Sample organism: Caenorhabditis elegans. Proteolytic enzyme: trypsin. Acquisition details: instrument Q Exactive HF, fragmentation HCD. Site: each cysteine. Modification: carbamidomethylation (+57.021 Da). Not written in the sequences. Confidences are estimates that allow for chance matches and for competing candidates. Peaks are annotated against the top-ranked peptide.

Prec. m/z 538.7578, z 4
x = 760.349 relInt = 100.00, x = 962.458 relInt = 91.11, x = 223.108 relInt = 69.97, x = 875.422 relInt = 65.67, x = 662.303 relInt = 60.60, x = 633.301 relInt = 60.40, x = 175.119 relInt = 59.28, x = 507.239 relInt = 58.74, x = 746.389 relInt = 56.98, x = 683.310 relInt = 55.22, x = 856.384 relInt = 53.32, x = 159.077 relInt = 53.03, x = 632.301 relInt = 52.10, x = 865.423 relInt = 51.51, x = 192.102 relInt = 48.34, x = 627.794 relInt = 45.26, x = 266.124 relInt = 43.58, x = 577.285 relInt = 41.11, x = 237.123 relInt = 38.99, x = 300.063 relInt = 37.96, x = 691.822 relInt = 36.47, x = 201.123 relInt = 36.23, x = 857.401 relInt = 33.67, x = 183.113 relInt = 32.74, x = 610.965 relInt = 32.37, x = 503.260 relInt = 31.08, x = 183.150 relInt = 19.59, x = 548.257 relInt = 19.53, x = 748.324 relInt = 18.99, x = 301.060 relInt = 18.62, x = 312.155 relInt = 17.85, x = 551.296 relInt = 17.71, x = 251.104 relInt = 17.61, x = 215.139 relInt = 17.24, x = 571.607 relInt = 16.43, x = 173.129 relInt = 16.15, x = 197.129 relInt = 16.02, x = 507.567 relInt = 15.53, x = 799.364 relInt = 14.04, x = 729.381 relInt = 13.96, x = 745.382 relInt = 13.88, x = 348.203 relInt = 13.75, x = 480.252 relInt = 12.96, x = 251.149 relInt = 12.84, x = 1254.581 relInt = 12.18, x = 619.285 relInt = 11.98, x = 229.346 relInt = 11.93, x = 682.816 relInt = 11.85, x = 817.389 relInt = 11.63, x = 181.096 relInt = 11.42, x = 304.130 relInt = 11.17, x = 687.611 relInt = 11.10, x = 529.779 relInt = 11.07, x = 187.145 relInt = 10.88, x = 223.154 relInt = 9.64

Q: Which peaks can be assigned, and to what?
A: 175.119 y1; 548.257 y4; 662.303 y5; 799.364 y6; 856.384 y7; 1254.581 y11; 627.794 y11++; 691.822 y12++; 760.349 y13++; 507.239 y13+++; 865.423 y15++; 577.285 y15+++; 610.965 y16+++; 159.077 b2; 266.124 y4-NH3++; 619.285 y11-NH3++; 683.310 y12-NH3++; 304.130 b3-H2O; 223.108 SY-CO internal; 223.154 LH-CO internal; 251.104 SY internal; 251.149 LH internal; 348.203 PLH internal

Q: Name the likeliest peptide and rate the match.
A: ASYTPLHQAAQQGHNNCVR, probability 99%

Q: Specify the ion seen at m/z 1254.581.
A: m/z 1254.581: y11, the last 11 residues (AAQQGHNNCVR), charge 1+.

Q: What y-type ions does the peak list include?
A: y1, y4, y5, y6, y7, y11, y12, y13, y15 and y16.